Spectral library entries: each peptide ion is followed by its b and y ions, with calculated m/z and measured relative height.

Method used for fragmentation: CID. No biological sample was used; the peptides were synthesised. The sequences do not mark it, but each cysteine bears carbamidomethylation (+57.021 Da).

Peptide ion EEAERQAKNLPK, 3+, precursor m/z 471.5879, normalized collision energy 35
147.113 91 = y1
244.166 227 = y2
259.092 23 = b2
300.197 23 = y5++
330.130 45 = b3
335.716 182 = y6++
357.250 136 = y3
372.170 45 = b6++
399.745 91 = y7++
407.688 68 = b7++
459.172 1000 = b4
477.796 295 = y8++
528.757 273 = b9++
542.317 341 = y9++
577.836 455 = y10++
585.299 432 = b10++
599.388 273 = y5
615.273 205 = b5
633.826 523 = b11++
642.357 591 = y11++
670.425 45 = y6
743.332 45 = b6
798.483 45 = y7
814.369 45 = b7

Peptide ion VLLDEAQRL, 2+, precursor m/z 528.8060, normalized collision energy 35
213.160 430 = b2
288.203 180 = y2
326.244 130 = b3
416.262 810 = y3
422.730 390 = y7++
441.271 110 = b4
463.259 620 = b8++
479.272 110 = y8++
487.299 250 = y4
570.313 80 = b5
616.341 210 = y5
641.350 80 = b6
731.368 590 = y6
769.409 90 = b7
844.452 1000 = y7
925.510 30 = b8
957.536 40 = y8

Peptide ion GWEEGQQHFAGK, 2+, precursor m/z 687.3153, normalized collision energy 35
204.134 108 = y2
244.108 406 = b2
275.171 189 = y3
373.151 162 = b3
422.240 514 = y4
436.722 81 = y8++
501.244 243 = y9++
502.193 216 = b4
559.299 595 = y5
565.765 676 = y10++
585.752 297 = b10++
614.263 135 = b11++
658.805 270 = y11++
815.332 81 = b7
815.416 919 = y7
872.437 1000 = y8
952.391 378 = b8
1001.480 729 = y9
1099.459 487 = b9
1130.522 378 = y10
1170.496 865 = b10
1227.518 216 = b11

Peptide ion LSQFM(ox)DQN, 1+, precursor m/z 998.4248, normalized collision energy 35
376.146 30 = y3
476.250 30 = b4
523.182 140 = y4
623.286 160 = b5
670.250 240 = y5
738.313 480 = b6
798.309 230 = y6
866.371 1000 = b7
885.341 50 = y7

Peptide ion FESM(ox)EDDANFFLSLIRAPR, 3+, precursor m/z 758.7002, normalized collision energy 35
277.118 60 = b2
364.150 20 = b3
406.759 10 = y7++
463.301 10 = y8++
536.835 20 = y9++
610.369 30 = y10++
640.228 30 = b5
667.391 490 = y11++
702.909 130 = y12++
725.478 20 = y6
817.936 290 = y14++
882.457 390 = y15++
955.975 180 = y16++
999.491 1000 = y17++
1055.362 10 = b9
1064.012 30 = y18++